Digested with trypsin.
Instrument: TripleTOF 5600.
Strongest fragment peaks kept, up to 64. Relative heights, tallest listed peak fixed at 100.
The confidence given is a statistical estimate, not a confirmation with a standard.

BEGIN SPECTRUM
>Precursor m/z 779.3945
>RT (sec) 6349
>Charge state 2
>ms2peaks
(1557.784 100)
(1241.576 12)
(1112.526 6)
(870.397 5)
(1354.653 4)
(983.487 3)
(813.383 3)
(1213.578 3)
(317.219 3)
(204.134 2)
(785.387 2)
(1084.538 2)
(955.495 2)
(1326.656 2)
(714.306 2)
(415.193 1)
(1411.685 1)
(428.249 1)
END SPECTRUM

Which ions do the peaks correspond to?
- y2 +GK, 204.134
- y3 +I, 317.219
- b3 +REE, 415.193
- b7, 714.306
- b8 +V, 813.383
- b9 +G, 870.397
- b10 +L, 983.487
- b11 +E, 1112.526
- b12 +E, 1241.576
- b13 +I, 1354.653
- b14 +G, 1411.685
- y4-H2O, 428.249
- a8, 785.387
- a10, 955.495
- a11, 1084.538
- a12, 1213.578
- a13, 1326.656
- p, 1557.784

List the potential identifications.
REEGQGGVGLEEIGK
Posterior probability: 0.99